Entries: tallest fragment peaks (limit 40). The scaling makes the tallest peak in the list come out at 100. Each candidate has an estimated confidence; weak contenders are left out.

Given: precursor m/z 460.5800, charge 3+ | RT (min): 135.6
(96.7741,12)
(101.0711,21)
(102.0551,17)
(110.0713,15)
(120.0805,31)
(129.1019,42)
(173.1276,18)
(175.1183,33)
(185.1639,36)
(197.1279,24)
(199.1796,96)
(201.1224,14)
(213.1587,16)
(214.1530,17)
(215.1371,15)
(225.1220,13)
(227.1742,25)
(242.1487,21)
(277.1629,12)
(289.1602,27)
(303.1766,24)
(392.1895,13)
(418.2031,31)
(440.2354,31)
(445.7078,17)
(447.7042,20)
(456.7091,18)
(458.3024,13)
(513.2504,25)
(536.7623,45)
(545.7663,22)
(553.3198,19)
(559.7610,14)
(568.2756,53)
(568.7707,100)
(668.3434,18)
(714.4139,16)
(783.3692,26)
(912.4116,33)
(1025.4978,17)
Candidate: LLQLEDDLHQR, probability 0.99
Modified residues: none; Elemental formula: C59H98N18O20; Bond coverage: 9 of 10; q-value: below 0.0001; Precursor neutral mass: 1378.718 Da; Order not fixed by the main ion series: none
Peaks accounted for:
175.12 y1 +R
303.18 y2 +Q
440.24 y3 +H
553.32 y4 +L
277.16 y4++
668.34 y5 +D
783.37 y6 +D
392.19 y6++
912.41 y7 +E
456.71 y7++
1025.50 y8 +L
513.25 y8++
227.17 b2 +LL
447.70 y7-H2O++
568.28 y9-H2O++
568.77 y9-NH3++
199.18 a2
214.15 internal-LQ-CO
242.15 internal-LQ
101.07 Q immonium
102.06 E immonium
110.07 H immonium

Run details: Sample conditions: organism: Synechococcus; treatment: cyanophage infection. The proteins had been digested by trypsin. Mass spectrometer Q Exactive, fragmentation HCD.